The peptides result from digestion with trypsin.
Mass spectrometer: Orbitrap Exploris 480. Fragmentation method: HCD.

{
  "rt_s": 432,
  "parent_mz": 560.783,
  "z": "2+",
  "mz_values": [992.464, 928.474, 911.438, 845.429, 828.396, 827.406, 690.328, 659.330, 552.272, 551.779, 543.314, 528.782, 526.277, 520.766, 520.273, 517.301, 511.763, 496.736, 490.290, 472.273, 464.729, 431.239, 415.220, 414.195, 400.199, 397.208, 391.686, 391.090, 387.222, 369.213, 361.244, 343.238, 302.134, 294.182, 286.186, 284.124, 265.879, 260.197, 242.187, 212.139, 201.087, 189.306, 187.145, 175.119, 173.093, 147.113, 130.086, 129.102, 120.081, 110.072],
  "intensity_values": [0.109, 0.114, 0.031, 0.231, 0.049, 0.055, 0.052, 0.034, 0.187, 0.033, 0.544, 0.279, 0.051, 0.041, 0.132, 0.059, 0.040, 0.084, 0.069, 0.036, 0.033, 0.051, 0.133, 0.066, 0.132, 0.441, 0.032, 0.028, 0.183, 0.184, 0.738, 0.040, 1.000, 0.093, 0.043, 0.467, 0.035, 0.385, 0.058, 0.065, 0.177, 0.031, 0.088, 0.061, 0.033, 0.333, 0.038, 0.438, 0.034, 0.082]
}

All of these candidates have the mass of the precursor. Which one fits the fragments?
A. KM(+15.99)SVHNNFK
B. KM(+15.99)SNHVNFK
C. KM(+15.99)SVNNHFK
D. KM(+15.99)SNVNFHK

C, peptide KM(+15.99)SVNNHFK. Matched b and y fragment ions: 7 for A, 6 for B, 9 for C and 6 for D.

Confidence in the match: 99%
What each peak is:
147.113  y1
294.182  y2
431.239  y3
659.330  y5
845.429  y7
992.464  y8
496.736  y8^2+
690.328  b6
414.195  b7^2+
129.102  y1-H2O
130.086  y1-NH3
828.396  y7-NH3
212.139  b2-CH4SO
528.782  precursor-CH4SO^2+
551.779  precursor-H2O^2+
552.272  precursor-NH3^2+
110.072  Imm-H
120.081  Imm-F